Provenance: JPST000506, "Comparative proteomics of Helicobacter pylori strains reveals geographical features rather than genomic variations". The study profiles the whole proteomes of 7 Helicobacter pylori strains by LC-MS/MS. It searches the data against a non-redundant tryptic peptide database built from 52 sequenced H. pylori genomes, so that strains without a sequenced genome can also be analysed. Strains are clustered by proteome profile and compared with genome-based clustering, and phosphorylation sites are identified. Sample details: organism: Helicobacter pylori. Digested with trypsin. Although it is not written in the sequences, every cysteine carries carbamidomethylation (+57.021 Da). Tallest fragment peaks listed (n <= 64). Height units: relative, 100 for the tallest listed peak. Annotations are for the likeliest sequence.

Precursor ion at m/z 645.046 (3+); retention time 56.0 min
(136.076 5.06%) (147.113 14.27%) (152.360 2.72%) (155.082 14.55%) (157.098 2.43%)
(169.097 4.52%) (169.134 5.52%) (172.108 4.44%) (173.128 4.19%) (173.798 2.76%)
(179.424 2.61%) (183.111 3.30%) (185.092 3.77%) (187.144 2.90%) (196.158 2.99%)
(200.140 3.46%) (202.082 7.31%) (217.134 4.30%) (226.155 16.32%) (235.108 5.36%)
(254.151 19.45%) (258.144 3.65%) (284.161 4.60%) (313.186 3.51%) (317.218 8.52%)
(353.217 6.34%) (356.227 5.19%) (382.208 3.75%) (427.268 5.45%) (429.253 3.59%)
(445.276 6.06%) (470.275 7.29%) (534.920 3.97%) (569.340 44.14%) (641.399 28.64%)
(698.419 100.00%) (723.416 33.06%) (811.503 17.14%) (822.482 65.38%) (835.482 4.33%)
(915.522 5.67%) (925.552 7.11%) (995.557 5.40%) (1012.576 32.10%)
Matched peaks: y1+ at 147.113, y3+ at 317.218, y4+ at 445.276, y6+ at 641.399, y7+ at 698.419, y8+ at 811.503, y9+ at 925.552, y10+ at 1012.576, b3+ at 356.227, b5+ at 470.275, b6+ at 569.340, b8+ at 723.416, b9+ at 822.482, y4-H2O+ at 427.268, y10-NH3+ at 995.557, internal PG at 155.082, internal VG at 157.098, internal SN at 202.082, internal GVP at 254.151, internal VGGV at 313.186, internal VPGV at 353.217, internal NIGP at 382.208
Proposed sequence: KQVGGVPGVVSNIGPVQGLK
Estimated confidence: 99%
Elemental formula: C86H149N25O25
Cleavages seen: 13 of 19
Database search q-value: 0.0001
Neutral mass: 1932.116 Da
Residues the ladder does not order: K1-V3, P7-G8, P15-V16, G18-L19